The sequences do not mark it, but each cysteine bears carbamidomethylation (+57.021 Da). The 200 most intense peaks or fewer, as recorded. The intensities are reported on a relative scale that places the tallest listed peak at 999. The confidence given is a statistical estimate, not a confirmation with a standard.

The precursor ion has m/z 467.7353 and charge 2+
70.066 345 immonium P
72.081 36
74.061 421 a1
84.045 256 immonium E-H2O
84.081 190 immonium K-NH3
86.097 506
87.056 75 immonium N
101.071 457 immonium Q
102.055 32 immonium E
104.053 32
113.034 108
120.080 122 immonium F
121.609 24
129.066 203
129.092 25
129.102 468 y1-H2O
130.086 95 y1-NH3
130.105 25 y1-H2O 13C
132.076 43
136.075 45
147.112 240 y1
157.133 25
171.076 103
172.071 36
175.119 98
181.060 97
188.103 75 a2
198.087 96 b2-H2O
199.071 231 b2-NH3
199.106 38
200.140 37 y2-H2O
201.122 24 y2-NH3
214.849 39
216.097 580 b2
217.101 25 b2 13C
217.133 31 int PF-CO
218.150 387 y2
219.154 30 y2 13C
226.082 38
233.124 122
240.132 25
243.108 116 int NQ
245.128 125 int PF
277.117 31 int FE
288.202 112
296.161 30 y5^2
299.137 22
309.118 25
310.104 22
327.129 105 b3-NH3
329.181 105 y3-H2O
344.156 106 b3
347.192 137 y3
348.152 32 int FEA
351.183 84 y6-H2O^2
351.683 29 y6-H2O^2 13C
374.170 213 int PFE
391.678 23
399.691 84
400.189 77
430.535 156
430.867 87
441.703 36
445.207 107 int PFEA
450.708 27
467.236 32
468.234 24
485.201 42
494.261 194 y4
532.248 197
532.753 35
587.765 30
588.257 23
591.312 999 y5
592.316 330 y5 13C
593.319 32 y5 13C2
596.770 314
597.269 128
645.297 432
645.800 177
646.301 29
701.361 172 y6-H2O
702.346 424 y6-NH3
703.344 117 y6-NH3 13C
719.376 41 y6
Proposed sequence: TNQPFEAK (confidence 99%)
Modifications: none
Precursor error: +0.5 ppm
Explained intensity: 67%
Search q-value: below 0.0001
Stretches of unproven order: T1-N2

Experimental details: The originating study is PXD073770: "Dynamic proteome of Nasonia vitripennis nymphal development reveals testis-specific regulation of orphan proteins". Sample organism: Nasonia vitripennis. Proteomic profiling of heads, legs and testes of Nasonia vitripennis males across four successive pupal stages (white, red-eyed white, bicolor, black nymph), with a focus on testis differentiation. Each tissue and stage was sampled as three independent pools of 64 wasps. The digest was prepared with trypsin. MS used: Q Exactive HF.